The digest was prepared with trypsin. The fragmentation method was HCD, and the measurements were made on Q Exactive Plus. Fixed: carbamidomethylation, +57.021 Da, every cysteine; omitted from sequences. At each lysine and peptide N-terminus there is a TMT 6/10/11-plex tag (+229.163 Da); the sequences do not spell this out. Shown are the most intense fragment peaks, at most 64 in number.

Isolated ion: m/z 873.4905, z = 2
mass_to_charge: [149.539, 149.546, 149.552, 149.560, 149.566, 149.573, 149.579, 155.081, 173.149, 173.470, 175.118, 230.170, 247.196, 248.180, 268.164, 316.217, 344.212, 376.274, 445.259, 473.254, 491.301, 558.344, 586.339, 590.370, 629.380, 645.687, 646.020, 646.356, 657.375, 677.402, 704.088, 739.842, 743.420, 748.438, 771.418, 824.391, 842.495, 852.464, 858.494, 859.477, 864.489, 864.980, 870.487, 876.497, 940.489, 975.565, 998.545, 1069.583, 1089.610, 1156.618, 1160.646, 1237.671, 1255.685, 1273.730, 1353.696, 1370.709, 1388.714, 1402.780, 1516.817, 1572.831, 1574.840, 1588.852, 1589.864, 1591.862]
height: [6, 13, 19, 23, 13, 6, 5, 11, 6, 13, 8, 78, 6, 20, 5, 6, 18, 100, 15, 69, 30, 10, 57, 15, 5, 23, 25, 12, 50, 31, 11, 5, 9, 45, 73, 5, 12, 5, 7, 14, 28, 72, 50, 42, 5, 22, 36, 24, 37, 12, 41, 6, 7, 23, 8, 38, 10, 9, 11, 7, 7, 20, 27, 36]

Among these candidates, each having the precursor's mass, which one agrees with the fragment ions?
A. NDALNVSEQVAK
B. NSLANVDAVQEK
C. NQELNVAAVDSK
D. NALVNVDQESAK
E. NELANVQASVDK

Option E: NELANVQASVDK.

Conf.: 99%
Peak assignments: y1 at 376.27, y2 at 491.30, y3 at 590.37, y4 at 677.40, y5 at 748.44, y6 at 876.50, y7 at 975.57, y8 at 1089.61, y9 at 1160.65, y10 at 1273.73, y11 at 1402.78, b1 at 344.21, b2 at 473.25, b3 at 586.34, b4 at 657.38, b5 at 771.42, b6 at 870.49, b7 at 998.55, b8 at 1069.58, b9 at 1156.62, b10 at 1255.69, b11 at 1370.71, y6-H2O at 858.49, y6-NH3 at 859.48, b10-H2O at 1237.67, a1 at 316.22, a2 at 445.26, a3 at 558.34, a4 at 629.38, a5 at 743.42, a6 at 842.50, prec-H2O++ at 864.49, prec-NH3++ at 864.98, whole tag at 230.17